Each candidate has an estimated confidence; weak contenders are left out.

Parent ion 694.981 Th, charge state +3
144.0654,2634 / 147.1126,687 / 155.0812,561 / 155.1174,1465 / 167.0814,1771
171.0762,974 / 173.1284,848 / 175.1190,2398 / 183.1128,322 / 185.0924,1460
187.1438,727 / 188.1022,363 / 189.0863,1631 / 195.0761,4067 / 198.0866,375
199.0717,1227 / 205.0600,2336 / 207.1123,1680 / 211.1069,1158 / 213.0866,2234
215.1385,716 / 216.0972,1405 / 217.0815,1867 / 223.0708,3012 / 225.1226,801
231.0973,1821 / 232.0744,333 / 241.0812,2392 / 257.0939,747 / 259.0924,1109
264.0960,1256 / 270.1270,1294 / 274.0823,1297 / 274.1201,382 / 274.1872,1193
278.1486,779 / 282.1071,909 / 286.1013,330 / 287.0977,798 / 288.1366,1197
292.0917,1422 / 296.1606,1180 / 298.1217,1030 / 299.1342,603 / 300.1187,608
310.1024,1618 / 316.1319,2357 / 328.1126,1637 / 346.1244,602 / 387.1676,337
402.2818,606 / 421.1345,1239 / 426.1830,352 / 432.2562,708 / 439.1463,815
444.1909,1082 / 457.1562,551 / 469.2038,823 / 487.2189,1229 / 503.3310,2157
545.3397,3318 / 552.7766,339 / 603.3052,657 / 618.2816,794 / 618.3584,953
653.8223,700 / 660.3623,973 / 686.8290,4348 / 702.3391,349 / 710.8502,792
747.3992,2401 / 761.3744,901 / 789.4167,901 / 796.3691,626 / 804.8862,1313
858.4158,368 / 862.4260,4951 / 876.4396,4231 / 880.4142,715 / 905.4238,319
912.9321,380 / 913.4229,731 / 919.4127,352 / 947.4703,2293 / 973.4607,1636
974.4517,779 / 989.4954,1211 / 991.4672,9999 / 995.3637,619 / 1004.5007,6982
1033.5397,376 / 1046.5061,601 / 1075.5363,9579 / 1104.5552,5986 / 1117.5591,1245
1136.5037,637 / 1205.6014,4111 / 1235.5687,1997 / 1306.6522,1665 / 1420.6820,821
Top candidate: [+42.0106]-ESSESTNTTIEDEDTKVR, moderate, 80%
Peak labels: 991.4672 y8, 1104.5552 y9, 862.4260 y7, 1205.6014 y10, 144.0654 a1, 747.3992 y6, 175.1190 y1, 241.0812 b2-H2O, 503.3310 y4, 231.0973 a2, 1306.6522 y11, 328.1126 b3-H2O, 973.4607 y8-H2O, 804.8862 y14^2, 274.1872 y2, 259.0924 b2, 618.3584 y5, 761.3744 y13^2, 1420.6820 y12, 710.8502 y12^2, 974.4517 y8-NH3, 653.8223 y11^2, 603.3052 y10^2, 796.3691 y14-NH3^2, 402.2818 y3, 346.1244 b3, 457.1562 b4-H2O, 912.9321 y16^2, 702.3391 y12-NH3^2, 552.7766 y9^2

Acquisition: Species: Mus musculus. Sample conditions: material: whole brain lysate immunoprecipitate; treatment: control IgG IP; extract: gel plug in-gel tryptic digest. Protease: trypsin. For these measurements the instrument was Q Exactive Plus.